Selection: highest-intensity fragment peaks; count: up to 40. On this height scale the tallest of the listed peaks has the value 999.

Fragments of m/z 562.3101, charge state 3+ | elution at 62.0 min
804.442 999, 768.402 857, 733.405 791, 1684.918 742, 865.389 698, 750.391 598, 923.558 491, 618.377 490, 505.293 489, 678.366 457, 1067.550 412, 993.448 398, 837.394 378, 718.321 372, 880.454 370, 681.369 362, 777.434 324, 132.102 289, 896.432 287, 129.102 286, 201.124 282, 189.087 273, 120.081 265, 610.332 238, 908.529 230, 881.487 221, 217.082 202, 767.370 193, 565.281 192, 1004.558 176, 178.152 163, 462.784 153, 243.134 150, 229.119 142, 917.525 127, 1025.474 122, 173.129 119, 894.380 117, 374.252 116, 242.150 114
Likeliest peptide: (pyro)-QRAITGASLADIMAKR 99%
Modified residues: cyclisation to pyroglutamate on the N-terminus; Molecular formula: C71H125N23O22S; Error: -0.3 ppm; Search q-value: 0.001; Protein match: Large ribosomal subunit protein eL24 (RPL24, P83731); Protein positions: 79-94; Neutral mass: 1683.908 Da
Peak assignments: y7 804.442 | b8 768.402 | y6 733.405 | precursor 1684.918 | b8-H2O 750.391 | y5 618.377 | y4 505.293 | b11 1067.550 | b7 681.369 | int. SL 201.124 | b6 610.332 | b9 881.487 | y9 1004.558 | int. DI 229.119 | y8 917.525 | int. SL-CO 173.129 | y3 374.252

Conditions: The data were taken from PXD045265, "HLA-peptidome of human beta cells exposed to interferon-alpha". The sample was obtained from Homo sapiens. Sample details: strain: ECN90 beta-cell line; material: pancreatic beta cells; treatment: interferon-alpha; fraction: odd HPLC fractions pool. Prep note: protease digestion skipped. The spectra were recorded on Q Exactive HF.